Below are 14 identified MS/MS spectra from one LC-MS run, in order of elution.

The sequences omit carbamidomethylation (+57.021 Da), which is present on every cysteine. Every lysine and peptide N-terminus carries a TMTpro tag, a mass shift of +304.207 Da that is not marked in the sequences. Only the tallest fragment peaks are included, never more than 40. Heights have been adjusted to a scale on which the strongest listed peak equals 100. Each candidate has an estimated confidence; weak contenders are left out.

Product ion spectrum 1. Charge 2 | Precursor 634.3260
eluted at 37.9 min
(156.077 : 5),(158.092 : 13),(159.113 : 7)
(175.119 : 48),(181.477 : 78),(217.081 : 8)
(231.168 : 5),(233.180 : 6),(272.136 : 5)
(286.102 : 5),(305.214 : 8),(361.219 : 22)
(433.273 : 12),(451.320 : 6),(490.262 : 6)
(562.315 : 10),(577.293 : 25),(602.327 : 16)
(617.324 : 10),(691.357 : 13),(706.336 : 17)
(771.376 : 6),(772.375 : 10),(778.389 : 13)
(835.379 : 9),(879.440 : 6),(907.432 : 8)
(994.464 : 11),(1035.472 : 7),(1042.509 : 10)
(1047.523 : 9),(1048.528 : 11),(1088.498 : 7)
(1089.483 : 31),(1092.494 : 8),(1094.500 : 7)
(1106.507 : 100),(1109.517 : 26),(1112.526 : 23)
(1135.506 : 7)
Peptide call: QEESESVR
Certainty: confident, 99%
Peak assignments: y1-NH3 (158.092); y1 (175.119); tag ion (305.214); y3 (361.219); b1 (433.273); y4 (490.262); b2 (562.315); y5 (577.293); b3 (691.357); y6 (706.336); b4 (778.389); y7 (835.379); a5 (879.440); b5 (907.432); b6 (994.464)

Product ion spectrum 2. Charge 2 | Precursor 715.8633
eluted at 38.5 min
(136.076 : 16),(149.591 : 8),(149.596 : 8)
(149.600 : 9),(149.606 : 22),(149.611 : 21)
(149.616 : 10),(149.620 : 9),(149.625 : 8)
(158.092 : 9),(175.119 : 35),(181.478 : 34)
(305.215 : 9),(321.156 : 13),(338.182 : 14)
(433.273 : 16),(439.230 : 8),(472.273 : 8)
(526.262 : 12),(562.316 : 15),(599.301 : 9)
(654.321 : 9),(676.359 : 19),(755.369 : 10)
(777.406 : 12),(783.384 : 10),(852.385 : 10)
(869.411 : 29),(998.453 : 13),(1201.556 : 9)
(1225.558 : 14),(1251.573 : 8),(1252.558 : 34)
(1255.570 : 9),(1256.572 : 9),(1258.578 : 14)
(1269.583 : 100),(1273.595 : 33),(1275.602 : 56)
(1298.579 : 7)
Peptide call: QENTQSTYR
Certainty: confident, 99%
Peak assignments: immonium Y (136.076); y1-NH3 (158.092); y1 (175.119); tag ion (305.215); y2-NH3 (321.156); y2 (338.182); b1 (433.273); y3 (439.230); y4 (526.262); b2 (562.316); y5 (654.321); b3 (676.359); y6 (755.369); b4 (777.406); y7-NH3 (852.385); y7 (869.411); y8 (998.453)

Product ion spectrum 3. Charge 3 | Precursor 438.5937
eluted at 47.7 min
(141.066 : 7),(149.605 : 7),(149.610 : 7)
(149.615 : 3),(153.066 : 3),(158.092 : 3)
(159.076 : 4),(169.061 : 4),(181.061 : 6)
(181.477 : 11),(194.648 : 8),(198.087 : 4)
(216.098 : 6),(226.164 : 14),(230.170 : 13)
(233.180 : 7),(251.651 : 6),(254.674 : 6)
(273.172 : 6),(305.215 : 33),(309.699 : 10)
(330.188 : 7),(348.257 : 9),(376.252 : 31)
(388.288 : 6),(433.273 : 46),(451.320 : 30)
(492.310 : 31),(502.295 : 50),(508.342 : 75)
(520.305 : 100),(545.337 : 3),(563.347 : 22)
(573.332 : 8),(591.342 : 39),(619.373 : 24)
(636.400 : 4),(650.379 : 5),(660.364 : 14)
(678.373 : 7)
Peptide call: AGSASQGK
Certainty: confident, 99%
Peak assignments: int(SA-H2O) (141.066); int(SA) (159.076); int(SQ-H2O) (198.087); int(SQ) (216.098); y1²⁺ (226.164); y2²⁺ (254.674); tag ion (305.215); a1 (348.257); b1 (376.252); b2 (433.273); y1 (451.320); a3 (492.310); b3-H2O (502.295); y2 (508.342); b3 (520.305); a4 (563.347); b4-H2O (573.332); b4 (591.342); y3-NH3 (619.373); y3 (636.400); a5 (650.379); b5-H2O (660.364); b5 (678.373)

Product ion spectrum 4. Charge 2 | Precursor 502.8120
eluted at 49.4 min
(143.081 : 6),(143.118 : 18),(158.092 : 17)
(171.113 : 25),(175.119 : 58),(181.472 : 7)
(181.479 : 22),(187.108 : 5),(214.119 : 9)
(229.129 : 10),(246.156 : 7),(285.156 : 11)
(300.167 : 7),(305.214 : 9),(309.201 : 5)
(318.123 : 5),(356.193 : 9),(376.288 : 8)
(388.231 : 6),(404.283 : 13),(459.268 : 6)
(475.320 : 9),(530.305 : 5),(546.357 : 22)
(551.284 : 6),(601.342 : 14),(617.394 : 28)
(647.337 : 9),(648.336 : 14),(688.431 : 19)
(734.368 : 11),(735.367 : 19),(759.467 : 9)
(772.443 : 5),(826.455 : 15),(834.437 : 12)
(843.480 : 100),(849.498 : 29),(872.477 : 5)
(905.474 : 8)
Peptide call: VAAAAAAR
Certainty: confident, 99%
Peak assignments: y1-NH3 (158.092); y1 (175.119); int(AAA) (214.119); y2-NH3 (229.129); y2 (246.156); int(AAAA) (285.156); y3-NH3 (300.167); tag ion (305.214); a1 (376.288); y4 (388.231); b1 (404.283); y5 (459.268); b2 (475.320); y6 (530.305); b3 (546.357); y7 (601.342); b4 (617.394); b5 (688.431); b6 (759.467)

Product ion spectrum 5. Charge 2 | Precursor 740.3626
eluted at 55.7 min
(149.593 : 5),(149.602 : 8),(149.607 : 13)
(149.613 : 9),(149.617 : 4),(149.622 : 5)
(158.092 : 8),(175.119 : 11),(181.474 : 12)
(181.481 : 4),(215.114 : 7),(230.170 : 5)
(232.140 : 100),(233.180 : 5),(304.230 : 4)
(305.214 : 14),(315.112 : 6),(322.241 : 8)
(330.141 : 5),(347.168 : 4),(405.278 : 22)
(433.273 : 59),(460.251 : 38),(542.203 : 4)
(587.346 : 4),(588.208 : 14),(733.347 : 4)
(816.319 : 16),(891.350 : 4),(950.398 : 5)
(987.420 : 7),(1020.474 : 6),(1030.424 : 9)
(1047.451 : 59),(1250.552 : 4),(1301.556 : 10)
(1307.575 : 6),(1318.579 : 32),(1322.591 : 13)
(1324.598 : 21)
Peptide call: QPGCTGDLDGR
Certainty: confident, 99%
Peak assignments: y1-NH3 (158.092); y1 (175.119); y2-NH3 (215.114); y2 (232.140); tag ion (305.214); int(PGC) (315.112); y3-NH3 (330.141); y3 (347.168); a1 (405.278); b1 (433.273); y4 (460.251); b3 (587.346); int(PGCTGD) (588.208); y7 (733.347); y9 (950.398); b7 (1020.474); y10-NH3 (1030.424); y10 (1047.451)

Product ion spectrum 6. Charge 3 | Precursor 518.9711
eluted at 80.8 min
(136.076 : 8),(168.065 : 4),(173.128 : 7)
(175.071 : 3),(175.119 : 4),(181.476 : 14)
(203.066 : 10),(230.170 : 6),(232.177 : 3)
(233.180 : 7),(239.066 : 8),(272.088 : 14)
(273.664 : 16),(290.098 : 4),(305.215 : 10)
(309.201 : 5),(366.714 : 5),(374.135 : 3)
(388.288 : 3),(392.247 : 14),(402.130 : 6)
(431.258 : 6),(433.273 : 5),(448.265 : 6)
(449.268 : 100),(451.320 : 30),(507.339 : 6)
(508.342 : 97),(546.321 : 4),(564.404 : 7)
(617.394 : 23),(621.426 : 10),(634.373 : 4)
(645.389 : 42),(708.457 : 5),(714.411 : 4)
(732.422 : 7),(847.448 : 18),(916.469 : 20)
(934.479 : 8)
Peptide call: SGPVSDSLGK
Certainty: confident, 99%
Peak assignments: int(SD-CO) (175.071); int(SD) (203.066); int(SDS-H2O) (272.088); int(SDS) (290.098); tag ion (305.215); b1 (392.247); b2-H2O (431.258); b2 (449.268); y1 (451.320); y2 (508.342); b3 (546.321); a4 (617.394); y3 (621.426); b4 (645.389); y4 (708.457); b5-H2O (714.411); b5 (732.422); b6 (847.448); b7-H2O (916.469); b7 (934.479)

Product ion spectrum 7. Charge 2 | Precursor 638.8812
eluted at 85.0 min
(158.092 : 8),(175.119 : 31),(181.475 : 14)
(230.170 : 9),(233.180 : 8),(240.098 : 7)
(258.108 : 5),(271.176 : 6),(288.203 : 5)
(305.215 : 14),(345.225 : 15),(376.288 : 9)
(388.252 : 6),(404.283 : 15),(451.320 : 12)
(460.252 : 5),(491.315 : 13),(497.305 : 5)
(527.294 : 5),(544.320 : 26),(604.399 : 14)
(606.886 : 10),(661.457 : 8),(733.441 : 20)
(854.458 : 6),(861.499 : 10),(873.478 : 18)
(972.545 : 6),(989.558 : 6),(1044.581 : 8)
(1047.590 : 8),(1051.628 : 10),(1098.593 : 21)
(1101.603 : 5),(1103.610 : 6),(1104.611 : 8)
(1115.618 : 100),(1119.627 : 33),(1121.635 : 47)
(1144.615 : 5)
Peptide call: VSLEQQLR
Certainty: confident, 99%
Peak assignments: y1-NH3 (158.092); y1 (175.119); y2-NH3 (271.176); y2 (288.203); tag ion (305.215); a1 (376.288); b1 (404.283); b2 (491.315); y4-NH3 (527.294); y4 (544.320); b3 (604.399); b4 (733.441); b5 (861.499); y7 (873.478); b6 (989.558)

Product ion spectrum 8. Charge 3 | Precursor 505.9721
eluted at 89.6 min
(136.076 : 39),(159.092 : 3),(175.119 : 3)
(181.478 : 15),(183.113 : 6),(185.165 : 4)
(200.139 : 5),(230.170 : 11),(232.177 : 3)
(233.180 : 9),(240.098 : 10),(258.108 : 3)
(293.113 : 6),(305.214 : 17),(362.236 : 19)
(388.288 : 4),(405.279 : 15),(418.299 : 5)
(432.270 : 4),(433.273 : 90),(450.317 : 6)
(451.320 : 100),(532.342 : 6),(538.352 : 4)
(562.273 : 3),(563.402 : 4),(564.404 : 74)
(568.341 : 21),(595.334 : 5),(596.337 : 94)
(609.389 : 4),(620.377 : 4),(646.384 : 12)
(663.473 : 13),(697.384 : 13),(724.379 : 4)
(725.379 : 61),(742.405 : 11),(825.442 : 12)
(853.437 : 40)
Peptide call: GAYEQVIK
Certainty: confident, 99%
Peak assignments: immonium Y (136.076); int(EQ-H2O) (240.098); int(EQ) (258.108); int(YE) (293.113); tag ion (305.214); b1 (362.236); a2 (405.279); b2 (433.273); y1 (451.320); y2 (564.404); a3 (568.341); b3 (596.337); y3 (663.473); a4 (697.384); b4 (725.379); a5 (825.442); b5 (853.437)

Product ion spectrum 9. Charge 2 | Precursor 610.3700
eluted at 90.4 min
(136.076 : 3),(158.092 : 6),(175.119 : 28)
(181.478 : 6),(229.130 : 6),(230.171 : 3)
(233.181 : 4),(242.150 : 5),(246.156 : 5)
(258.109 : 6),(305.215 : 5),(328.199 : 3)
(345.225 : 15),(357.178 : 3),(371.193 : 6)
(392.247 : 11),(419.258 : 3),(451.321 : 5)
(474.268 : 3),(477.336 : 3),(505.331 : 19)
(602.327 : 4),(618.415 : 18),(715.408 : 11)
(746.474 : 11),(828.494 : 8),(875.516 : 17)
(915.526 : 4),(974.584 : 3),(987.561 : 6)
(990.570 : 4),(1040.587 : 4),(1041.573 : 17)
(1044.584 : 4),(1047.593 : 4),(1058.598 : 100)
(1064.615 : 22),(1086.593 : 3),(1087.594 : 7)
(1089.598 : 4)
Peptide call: SIIQEVAR
Certainty: confident, 99%
Peak assignments: y1-NH3 (158.092); y1 (175.119); y2-NH3 (229.130); int(IQ) (242.150); y2 (246.156); int(QE) (258.109); tag ion (305.215); y3-NH3 (328.199); y3 (345.225); int(QEV) (357.178); int(IQE) (371.193); b1 (392.247); y4 (474.268); a2 (477.336); b2 (505.331); y5 (602.327); b3 (618.415); y6 (715.408); b4 (746.474); y7 (828.494); b5 (875.516); b6 (974.584)

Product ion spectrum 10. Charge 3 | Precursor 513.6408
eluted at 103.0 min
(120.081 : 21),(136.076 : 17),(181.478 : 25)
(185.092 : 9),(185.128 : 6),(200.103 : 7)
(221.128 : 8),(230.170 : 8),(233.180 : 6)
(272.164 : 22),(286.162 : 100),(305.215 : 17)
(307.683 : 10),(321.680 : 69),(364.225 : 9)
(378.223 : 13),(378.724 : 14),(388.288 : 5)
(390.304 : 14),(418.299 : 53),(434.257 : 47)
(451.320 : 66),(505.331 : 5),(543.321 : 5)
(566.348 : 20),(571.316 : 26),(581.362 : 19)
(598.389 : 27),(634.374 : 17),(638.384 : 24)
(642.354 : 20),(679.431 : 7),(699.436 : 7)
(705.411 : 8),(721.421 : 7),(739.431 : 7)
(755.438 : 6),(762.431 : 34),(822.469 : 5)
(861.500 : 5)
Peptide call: LYGTTTFK
Certainty: confident, 99%
Peak assignments: immonium F (120.081); immonium Y (136.076); tag ion (305.215); a1 (390.304); b1 (418.299); y1 (451.320); b2 (581.362); y2 (598.389); b3 (638.384); y3 (699.436); b4-H2O (721.421); b4 (739.431); b5-H2O (822.469)

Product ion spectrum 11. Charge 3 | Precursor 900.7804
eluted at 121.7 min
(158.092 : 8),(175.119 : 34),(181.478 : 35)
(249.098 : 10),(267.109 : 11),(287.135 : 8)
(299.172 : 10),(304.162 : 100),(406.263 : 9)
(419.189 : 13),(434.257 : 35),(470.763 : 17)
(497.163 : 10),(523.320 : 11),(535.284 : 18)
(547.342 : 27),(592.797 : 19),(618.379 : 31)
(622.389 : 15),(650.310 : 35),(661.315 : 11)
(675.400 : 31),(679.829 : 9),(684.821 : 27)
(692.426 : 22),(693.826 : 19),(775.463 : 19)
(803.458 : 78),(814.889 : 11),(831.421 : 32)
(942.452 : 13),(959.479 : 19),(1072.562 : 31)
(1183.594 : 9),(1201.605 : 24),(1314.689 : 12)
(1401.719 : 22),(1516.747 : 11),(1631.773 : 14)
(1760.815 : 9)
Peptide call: ELAGQHEDDSLELQGLLEDER
Certainty: confident, 99%
Peak assignments: y1-NH3 (158.092); y1 (175.119); int(HE-H2O) (249.098); int(HE) (267.109); y2-NH3 (287.135); int(LQG) (299.172); y2 (304.162); a1 (406.263); y3 (419.189); b1 (434.257); b6²⁺ (470.763); int(HEDD) (497.163); b7²⁺ (535.284); b2 (547.342); b8²⁺ (592.797); b3 (618.379); b9²⁺ (650.310); y5 (661.315); b4 (675.400); b10-H2O²⁺ (684.821); b10²⁺ (693.826); a5 (775.463); b5 (803.458); b12²⁺ (814.889); y7 (831.421); y8-NH3 (942.452); y8 (959.479); y9 (1072.562); y10-H2O (1183.594); y10 (1201.605); y11 (1314.689); y12 (1401.719); y13 (1516.747); y14 (1631.773); y15 (1760.815)

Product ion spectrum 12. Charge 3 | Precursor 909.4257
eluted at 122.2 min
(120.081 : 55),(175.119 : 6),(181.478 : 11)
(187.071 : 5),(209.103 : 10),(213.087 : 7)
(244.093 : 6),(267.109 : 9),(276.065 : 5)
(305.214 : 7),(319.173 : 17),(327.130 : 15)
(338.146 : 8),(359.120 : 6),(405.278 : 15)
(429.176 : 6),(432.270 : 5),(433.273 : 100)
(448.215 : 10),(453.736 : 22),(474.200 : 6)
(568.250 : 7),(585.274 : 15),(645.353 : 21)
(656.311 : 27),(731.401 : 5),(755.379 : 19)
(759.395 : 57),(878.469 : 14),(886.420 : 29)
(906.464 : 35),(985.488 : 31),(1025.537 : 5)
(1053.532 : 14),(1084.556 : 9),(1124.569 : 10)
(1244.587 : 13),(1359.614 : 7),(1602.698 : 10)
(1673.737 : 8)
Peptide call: QPDNFFAGGEDCVVMVAHESGR
Certainty: confident, 99%
Peak assignments: immonium F (120.081); y1 (175.119); int(GE) (187.071); int(AH) (209.103); int(PD) (213.087); int(GGE) (244.093); int(HE) (267.109); int(DC) (276.065); tag ion (305.214); y3 (319.173); int(PDN) (327.130); int(AHE) (338.146); int(GGED) (359.120); a1 (405.278); b1 (433.273); y4 (448.215); int(PDNF) (474.200); y5-NH3 (568.250); y5 (585.274); b3 (645.353); y6 (656.311); a4 (731.401); y7 (755.379); b4 (759.395); a5 (878.469); y8 (886.420); b5 (906.464); y9 (985.488); a6 (1025.537); b6 (1053.532); y10 (1084.556); b7 (1124.569); y11 (1244.587); y12 (1359.614); y15 (1602.698); y16 (1673.737)

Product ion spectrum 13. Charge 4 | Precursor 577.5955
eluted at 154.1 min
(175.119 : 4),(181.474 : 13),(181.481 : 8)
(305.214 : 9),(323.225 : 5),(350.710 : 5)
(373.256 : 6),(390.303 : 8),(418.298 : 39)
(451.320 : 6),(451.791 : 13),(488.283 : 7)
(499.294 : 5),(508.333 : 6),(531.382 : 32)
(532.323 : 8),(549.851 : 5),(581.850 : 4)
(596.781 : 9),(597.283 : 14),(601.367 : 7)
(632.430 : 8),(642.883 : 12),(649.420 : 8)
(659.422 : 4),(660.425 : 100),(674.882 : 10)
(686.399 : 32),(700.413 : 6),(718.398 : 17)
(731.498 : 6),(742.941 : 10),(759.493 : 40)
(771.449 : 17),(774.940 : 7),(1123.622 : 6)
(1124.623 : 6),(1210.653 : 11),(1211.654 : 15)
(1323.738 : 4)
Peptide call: LLEVLSGEM[Oxidation]LPRPTK
Certainty: confident, 99%
Peak assignments: tag ion (305.214); a1 (390.303); b1 (418.298); y1 (451.320); y5²⁺ (451.791); y6²⁺ (508.333); b2 (531.382); y7-CH4SO²⁺ (549.851); y7²⁺ (581.850); a3 (632.430); y9-CH4SO²⁺ (642.883); y3 (649.420); b3 (660.425); y9²⁺ (674.882); y10-CH4SO²⁺ (686.399); y10²⁺ (718.398); a4 (731.498); y11-CH4SO²⁺ (742.941); b4 (759.493); y11²⁺ (774.940)

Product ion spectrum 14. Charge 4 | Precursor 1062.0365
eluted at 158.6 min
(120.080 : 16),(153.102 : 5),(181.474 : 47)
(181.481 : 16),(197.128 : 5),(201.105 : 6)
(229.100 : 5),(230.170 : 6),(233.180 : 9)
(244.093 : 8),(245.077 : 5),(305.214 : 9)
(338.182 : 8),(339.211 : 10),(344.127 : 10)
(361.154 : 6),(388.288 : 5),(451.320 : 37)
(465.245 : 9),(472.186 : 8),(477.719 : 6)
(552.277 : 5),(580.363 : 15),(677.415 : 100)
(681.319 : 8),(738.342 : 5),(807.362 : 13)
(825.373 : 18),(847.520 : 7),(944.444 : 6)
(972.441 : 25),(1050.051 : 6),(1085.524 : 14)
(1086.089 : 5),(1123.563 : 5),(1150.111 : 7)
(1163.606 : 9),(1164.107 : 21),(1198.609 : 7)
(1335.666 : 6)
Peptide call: CSEGSFLLTTFPRPVTVEPMDQLDDEEGLPEK
Certainty: probable, 90%
Peak assignments: immonium F (120.080); int(PV) (197.128); int(PM-CO) (201.105); int(PM) (229.100); int(DQ) (244.093); int(DE) (245.077); tag ion (305.214); y3²⁺ (339.211); int(PMD) (344.127); y1 (451.320); b1 (465.245); int(PMDQ) (472.186); b2 (552.277); y2 (580.363); y3 (677.415); b3 (681.319); b4 (738.342); b5-H2O (807.362); b5 (825.373); y5 (847.520); a6 (944.444); b6 (972.441); b7 (1085.524); b18²⁺ (1163.606); b18²⁺+i (1164.107); b8 (1198.609); y9 (1335.666)

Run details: The study covers Homo sapiens and Mus musculus. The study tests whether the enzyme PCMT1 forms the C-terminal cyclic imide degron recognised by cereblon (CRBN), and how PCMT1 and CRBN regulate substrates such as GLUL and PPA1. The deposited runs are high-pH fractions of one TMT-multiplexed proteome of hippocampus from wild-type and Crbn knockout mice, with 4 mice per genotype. Recorded for this sample: run type: fraction series; material: hippocampus; tmt channels: wild type and Crbn knockout mice (4 each); fraction: 7. Digestion was done with trypsin. Which instrument and fragmentation? Orbitrap Eclipse and HCD.